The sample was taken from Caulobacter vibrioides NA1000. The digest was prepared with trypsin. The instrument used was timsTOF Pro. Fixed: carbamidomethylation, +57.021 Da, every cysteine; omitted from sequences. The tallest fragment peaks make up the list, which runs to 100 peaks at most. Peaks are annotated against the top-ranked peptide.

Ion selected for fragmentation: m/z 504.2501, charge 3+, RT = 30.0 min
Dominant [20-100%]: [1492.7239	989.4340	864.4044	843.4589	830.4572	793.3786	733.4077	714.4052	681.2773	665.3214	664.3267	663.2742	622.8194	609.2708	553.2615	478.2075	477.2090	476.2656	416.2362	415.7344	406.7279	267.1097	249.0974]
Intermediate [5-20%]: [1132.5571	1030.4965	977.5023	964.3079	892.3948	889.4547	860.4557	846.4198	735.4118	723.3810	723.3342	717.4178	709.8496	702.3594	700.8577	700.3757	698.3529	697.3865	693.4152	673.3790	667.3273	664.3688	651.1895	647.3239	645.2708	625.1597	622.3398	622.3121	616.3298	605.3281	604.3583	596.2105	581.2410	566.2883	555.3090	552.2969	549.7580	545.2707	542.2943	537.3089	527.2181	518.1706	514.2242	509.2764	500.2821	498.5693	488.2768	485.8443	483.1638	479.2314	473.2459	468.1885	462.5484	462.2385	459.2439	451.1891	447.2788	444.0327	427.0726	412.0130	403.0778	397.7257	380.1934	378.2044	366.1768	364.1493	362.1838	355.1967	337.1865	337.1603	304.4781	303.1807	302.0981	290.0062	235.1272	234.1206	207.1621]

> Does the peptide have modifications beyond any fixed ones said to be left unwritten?
Nope.

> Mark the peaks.
| m/z | ion |
|---|---|
| 249.0974 | b2-18 |
| 267.1097 | b2 |
| 302.0981 | internal DAD |
| 337.1865 | internal PEK-18 |
| 355.1967 | internal PEK |
| 362.1838 | b3-18 |
| 366.1768 | internal HLD |
| 380.1934 | b3 |
| 406.7279 | y7-18^2+ |
| 415.7344 | y7^2+ |
| 459.2439 | y4-17 |
| 473.2459 | y8^2+ |
| 476.2656 | y4 |
| 477.2090 | b4-18 |
| 498.5693 | p-17^3+ |
| 555.3090 | internal PEKVT |
| 566.2883 | y10^2+ |
| 604.3583 | y5 |
| 622.8194 | y11^2+ |
| 663.2742 | b6-18 |
| 681.2773 | b6 |
| 733.4077 | y6 |
| 830.4572 | y7 |

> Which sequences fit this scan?
EHLDADPEKVTEK [0.99]

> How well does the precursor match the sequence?
Calculation gives m/z 504.2510, hence an error of -1.7 ppm.